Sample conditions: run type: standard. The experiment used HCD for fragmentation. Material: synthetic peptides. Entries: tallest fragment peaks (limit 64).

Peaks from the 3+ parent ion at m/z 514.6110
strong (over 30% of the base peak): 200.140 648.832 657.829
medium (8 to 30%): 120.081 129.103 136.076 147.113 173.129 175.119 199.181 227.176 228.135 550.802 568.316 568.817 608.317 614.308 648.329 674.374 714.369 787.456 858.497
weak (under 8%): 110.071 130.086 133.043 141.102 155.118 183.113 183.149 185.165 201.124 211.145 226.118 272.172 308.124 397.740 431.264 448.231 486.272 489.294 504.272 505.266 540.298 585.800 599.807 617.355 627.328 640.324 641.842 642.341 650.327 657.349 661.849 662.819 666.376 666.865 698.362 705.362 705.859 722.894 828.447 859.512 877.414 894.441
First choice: NIVDGGQALGQWKR
Confidence: 99%
Lower-ranked matches: none
PTMs: none; Chemical formula: C67H108N22O20; Calculated monoisotopic mass: 1540.8110 Da; Measured neutral mass: 1540.811 Da
Peak labels:
  200.140 a2
  674.374 y5
  608.317 y11++
  175.119 y1
  550.802 y10++
  228.135 b2
  858.497 y7
  787.456 y6
  599.807 y11-NH3++
  489.294 y3
  617.355 y4
  657.349 y5-NH3